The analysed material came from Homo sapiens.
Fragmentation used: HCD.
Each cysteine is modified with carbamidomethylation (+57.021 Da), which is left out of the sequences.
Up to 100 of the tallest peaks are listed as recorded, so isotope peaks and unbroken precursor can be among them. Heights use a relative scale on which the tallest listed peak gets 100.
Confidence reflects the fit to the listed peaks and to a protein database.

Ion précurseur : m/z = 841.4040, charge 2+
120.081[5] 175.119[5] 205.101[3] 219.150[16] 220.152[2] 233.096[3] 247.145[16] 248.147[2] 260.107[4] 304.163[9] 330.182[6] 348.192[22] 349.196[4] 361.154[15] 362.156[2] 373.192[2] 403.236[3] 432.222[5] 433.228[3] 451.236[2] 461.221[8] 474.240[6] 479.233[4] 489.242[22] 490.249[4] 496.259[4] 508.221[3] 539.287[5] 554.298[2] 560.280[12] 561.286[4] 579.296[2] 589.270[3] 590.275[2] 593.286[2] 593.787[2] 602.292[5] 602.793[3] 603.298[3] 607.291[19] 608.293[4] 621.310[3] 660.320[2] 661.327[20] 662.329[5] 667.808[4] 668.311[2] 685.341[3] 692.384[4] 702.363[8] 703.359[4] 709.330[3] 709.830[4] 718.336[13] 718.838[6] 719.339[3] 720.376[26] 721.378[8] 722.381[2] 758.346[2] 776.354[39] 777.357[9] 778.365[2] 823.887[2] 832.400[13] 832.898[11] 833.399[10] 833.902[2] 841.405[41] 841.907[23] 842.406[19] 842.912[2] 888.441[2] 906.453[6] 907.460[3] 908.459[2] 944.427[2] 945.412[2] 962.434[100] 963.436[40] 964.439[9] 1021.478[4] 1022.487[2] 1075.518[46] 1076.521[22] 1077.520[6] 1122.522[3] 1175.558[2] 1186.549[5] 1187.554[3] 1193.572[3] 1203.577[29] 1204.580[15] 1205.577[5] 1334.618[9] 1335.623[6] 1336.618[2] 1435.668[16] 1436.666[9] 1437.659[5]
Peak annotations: 175.119 y1+, 304.163 y2+, 432.222 y3+, 489.242 y4+, 560.280 y5+, 661.327 y6+, 776.354 y7+, 962.434 y8+, 1075.518 y9+, 1203.577 y10+, 602.292 y10++, 1334.618 y11+, 667.808 y11++, 1435.668 y12+, 718.336 y12++, 247.145 b2+, 348.192 b3+, 479.233 b4+, 607.291 b5+, 720.376 b6+, 906.453 b7+, 1021.478 b8+, 1122.522 b9+, 1193.572 b10+, 758.346 y7-H2O+, 944.427 y8-H2O+, 945.412 y8-NH3+, 1186.549 y10-NH3+, 593.286 y10-H2O++, 709.330 y12-H2O++, 709.830 y12-NH3++, 330.182 b3-H2O+, 461.221 b4-H2O+, 702.363 b6-H2O+, 888.441 b7-H2O+, 1175.558 b10-H2O+, 219.150 a2+, 451.236 a4+, 579.296 a5+, 692.384 a6+, 832.400 p-H2O++, 841.405 p++, 205.101 int TM-CO, 233.096 int TM, 260.107 int MQ, 361.154 int TMQ, 373.192 int MQI, 474.240 int TMQI, 120.081 imm. F, 220.152 a2+ M+1, 248.147 b2+ M+1, 349.196 b3+ M+1, 362.156 int TMQ M+1, 433.228 y3+ M+1, 490.249 y4+ M+1, 561.286 y5+ M+1, 593.787 y10-H2O++ M+1, 602.793 y10++ M+1, 603.298 y10++ M+2, 608.293 b5+ M+1, 662.329 y6+ M+1, 668.311 y11++ M+1, 718.838 y12++ M+1, 719.339 y12++ M+2, 721.378 b6+ M+1, 722.381 b6+ M+2, 777.357 y7+ M+1, 778.365 y7+ M+2, 832.898 p-H2O++ M+1, 833.399 p-H2O++ M+2, 833.902 p-H2O++ M+3, 841.907 p++ M+1, 842.406 p++ M+2, 842.912 p++ M+3, 907.460 b7+ M+1, 908.459 b7+ M+2, 963.436 y8+ M+1, 964.439 y8+ M+2, 1022.487 b8+ M+1, 1076.521 y9+ M+1, 1077.520 y9+ M+2, 1187.554 y10-NH3+ M+1, 1204.580 y10+ M+1, 1205.577 y10+ M+2, 1335.623 y11+ M+1, 1336.618 y11+ M+2, 1436.666 y12+ M+1, 1437.659 y12+ M+2
Top hit: FVTMQIWDTAGQER
ID confidence: 99%
Mass error: +0.3 ppm | Matched intensity: 96% | Bond coverage: 12 of 13 | Protein: Ras-related protein Rab-9A (RAB9A, P51151) | Location: 55-68